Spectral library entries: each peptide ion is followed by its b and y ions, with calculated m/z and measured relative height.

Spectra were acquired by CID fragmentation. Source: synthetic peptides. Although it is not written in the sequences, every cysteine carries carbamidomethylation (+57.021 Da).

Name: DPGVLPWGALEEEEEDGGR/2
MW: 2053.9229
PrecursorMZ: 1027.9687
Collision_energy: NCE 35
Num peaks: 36
289.162 7 y3
369.177 67 b4
404.189 12 y4
482.261 300 b5
525.205 10 y9++
533.231 17 y5
579.314 9 b6
617.265 2 y11++
645.776 1 y12++
662.274 30 y6
738.815 16 y13++
765.393 59 b7
791.317 39 y7
822.414 35 b8
893.418 62 y16++
893.452 62 b9
920.359 71 y8
921.929 57 y17++
1006.536 66 b10
1049.402 82 y9
1135.578 34 b11
1162.486 93 y10
1233.523 57 y11
1264.621 24 b12
1290.544 141 y12
1393.663 22 b13
1476.624 40 y13
1522.706 13 b14
1573.677 999 y14
1651.749 13 b15
1686.761 200 y15
1766.776 28 b16
1785.829 2 y16
1823.797 1 b17
1842.850 4 y17
1880.818 5 b18

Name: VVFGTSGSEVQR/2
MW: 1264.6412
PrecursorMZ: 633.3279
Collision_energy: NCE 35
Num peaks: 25
199.144 53 b2
303.178 50 y2
338.175 20 y6++
346.213 44 b3
381.691 3 y7++
402.246 70 y3
403.234 51 b4
432.215 49 y8++
504.282 129 b5
531.289 70 y4
534.259 999 y10++
583.794 68 y11++
591.314 176 b6
618.321 233 y5
648.335 30 b7
675.342 320 y6
735.367 33 b8
762.374 320 y7
863.422 133 y8
864.410 68 b9
920.443 205 y9
963.478 18 b10
1067.512 304 y10
1091.537 34 b11
1166.580 9 y11

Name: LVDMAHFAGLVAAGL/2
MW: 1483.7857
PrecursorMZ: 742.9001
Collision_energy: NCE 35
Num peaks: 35
213.160 2 b2
260.160 90 y3
328.187 19 b3
331.198 299 y4
430.266 246 y5
443.218 9 b8++
459.227 4 b4
471.729 21 b9++
478.272 9 y10++
528.271 99 b10++
530.264 19 b5
543.350 114 y6
577.805 202 b11++
600.372 177 y7
613.324 999 b12++
636.824 32 y13++
648.842 971 b13++
667.323 45 b6
671.409 35 y8
677.353 988 b14++
686.358 56 y14++
814.392 40 b7
818.477 23 y9
885.429 166 b8
942.450 83 b9
955.536 46 y10
1026.573 21 y11
1055.534 593 b10
1154.603 843 b11
1157.614 37 y12
1225.640 341 b12
1272.641 21 y13
1296.677 33 b13
1353.698 23 b14
1371.709 1 y14

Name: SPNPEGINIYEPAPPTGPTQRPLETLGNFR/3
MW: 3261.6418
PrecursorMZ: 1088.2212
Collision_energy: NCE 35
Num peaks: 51
322.187 1 y2
354.195 1 y6++
396.188 3 b4
436.230 4 y3
475.259 2 y8++
493.252 11 y4
523.785 2 y9++
525.230 23 b5
582.252 10 b6
601.836 6 y10++
606.336 4 y5
665.865 5 y11++
695.336 56 b7
707.383 33 y6
716.389 2 y12++
764.915 32 y13++
793.426 69 y14++
809.379 26 b8
836.426 13 y7
843.950 14 y15++
892.476 52 y16++
922.463 75 b9
941.003 608 y17++
949.510 11 y8
976.521 23 y18++
1025.047 999 y19++
1046.563 32 y9
1157.577 1 b22++
1171.100 713 y21++
1202.664 2 y10
1214.569 113 b11
1227.642 164 y22++
1278.640 14 b24++
1329.164 4 b25++
1341.206 76 y24++
1369.717 238 y25++
1382.659 84 b13
1385.706 12 b26++
1414.217 4 b27++
1471.238 2 b28++
1479.711 7 b14
1528.823 2 y13
1576.764 1 b15
1585.844 1 y14
1588.312 2 y29++
1677.812 6 b16
1686.892 1 y15
1734.833 5 b17
1783.945 1 y16
1880.998 1 y17
1932.934 2 b19

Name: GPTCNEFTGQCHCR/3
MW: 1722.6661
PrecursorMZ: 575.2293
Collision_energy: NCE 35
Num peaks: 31
168.078 1 y2++
175.119 5 y1
236.608 5 y3++
256.129 59 b3
316.623 23 y4++
335.150 63 y2
380.652 26 y5++
409.163 108 y6++
416.160 39 b4
459.687 222 y7++
472.209 68 y3
530.203 55 b5
533.221 296 y8++
597.743 197 y9++
632.239 116 y4
654.764 641 y10++
659.245 34 b6
695.269 11 b12++
734.779 907 y11++
760.298 27 y5
775.284 60 b13++
785.303 999 y12++
806.314 11 b7
817.319 52 y6
833.830 8 y13++
907.361 15 b8
918.367 75 y7
964.383 8 b9
1065.435 9 y8
1092.442 4 b10
1252.472 3 b11

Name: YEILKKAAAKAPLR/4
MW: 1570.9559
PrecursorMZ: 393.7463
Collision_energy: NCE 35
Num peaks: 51
175.119 38 y1
193.132 242 y3++
195.467 1 y5+++
219.147 2 y6+++
228.650 174 y4++
259.162 1 b6+++
266.505 29 y8+++
288.203 104 y2
293.113 182 b2
306.520 2 b8+++
309.203 43 y9+++
324.192 7 b5++
328.216 20 y6++
330.199 4 b9+++
351.901 32 y10+++
363.735 30 y7++
372.897 115 b10+++
385.256 370 y3
388.239 2 b6++
389.596 1 y11+++
396.576 7 b11+++
399.253 62 y8++
406.197 36 b3
423.758 11 b7++
427.291 999 y12+++
428.927 17 b12+++
456.293 119 y4
459.276 9 b8++
463.301 60 y9++
466.622 11 b13+++
470.305 491 y13+++
494.795 18 b9++
519.281 51 b4
527.348 68 y10++
558.842 233 b10++
583.890 39 y11++
584.388 34 y5
594.361 57 b11++
640.432 1 y12++
642.887 1 b12++
647.376 3 b5
655.425 6 y6
699.429 1 b13++
704.954 1 y13++
726.462 2 y7
775.471 4 b6
797.499 3 y8
846.508 1 b7
917.545 2 b8
925.594 1 y9
988.583 7 b9

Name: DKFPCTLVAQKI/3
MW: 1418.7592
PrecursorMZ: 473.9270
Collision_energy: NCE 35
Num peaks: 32
132.102 1 y1
196.102 5 b3++
230.150 90 y4++
244.129 77 b2
260.197 164 y2
279.684 149 y5++
324.644 80 b5++
336.226 106 y6++
375.168 115 b6++
386.750 182 y7++
388.255 168 y3
391.198 86 b3
431.710 942 b7++
459.293 823 y4
466.765 71 y8++
481.244 128 b8++
515.292 81 y9++
516.763 76 b9++
558.361 770 y5
580.792 115 b10++
588.826 333 y10++
644.840 999 b11++
648.281 545 b5
652.873 46 y11++
671.445 223 y6
749.329 72 b6
772.493 37 y7
862.413 110 b7
961.481 13 b8
1029.576 1 y9
1032.518 2 b9
1160.577 14 b10

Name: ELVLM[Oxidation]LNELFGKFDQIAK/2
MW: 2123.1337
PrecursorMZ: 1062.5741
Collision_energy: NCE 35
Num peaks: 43
331.234 39 y3
342.202 42 b3
455.286 23 b4
459.293 209 y4
527.290 5 y9++
574.320 149 y5
583.832 7 y10++
602.322 59 b5
648.353 10 y11++
702.384 11 b12++
705.375 30 y12++
715.406 61 b6
721.388 360 y6
761.917 55 y13++
775.918 18 b13++
829.449 54 b7
833.431 27 b14++
835.435 179 y14++
849.483 136 y7
891.977 511 y15++
897.461 71 b15++
906.504 678 y8
941.511 357 y16++
954.003 96 b16++
958.491 153 b8
989.521 75 b17++
1053.573 999 y9
1071.575 53 b9
1166.657 413 y10
1218.644 88 b10
1275.665 50 b11
1295.699 214 y11
1403.760 61 b12
1409.742 497 y12
1522.826 309 y13
1550.829 85 b13
1665.856 243 b14
1669.862 129 y14
1782.946 43 y15
1793.914 44 b15
1882.014 4 y16
1906.998 82 b16
1978.035 20 b17

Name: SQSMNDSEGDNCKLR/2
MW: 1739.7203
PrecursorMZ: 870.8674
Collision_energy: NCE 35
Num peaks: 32
288.203 46 y2
303.130 37 b3
416.298 68 y3
434.170 11 b4
496.235 7 y8++
539.751 48 y9++
548.213 21 b5
576.329 78 y4
597.264 30 y10++
654.286 88 y11++
663.240 163 b6
690.372 607 y5
719.806 203 y12++
750.272 27 b7
763.322 882 y13++
783.812 10 b14++
805.398 91 y6
827.351 68 y14++
862.420 999 y7
879.315 19 b8
936.336 13 b9
991.463 194 y8
1051.363 147 b10
1078.495 843 y9
1165.406 9 b11
1193.521 223 y10
1307.564 279 y11
1325.437 18 b12
1438.605 55 y12
1453.532 28 b13
1525.637 130 y13
1566.616 72 b14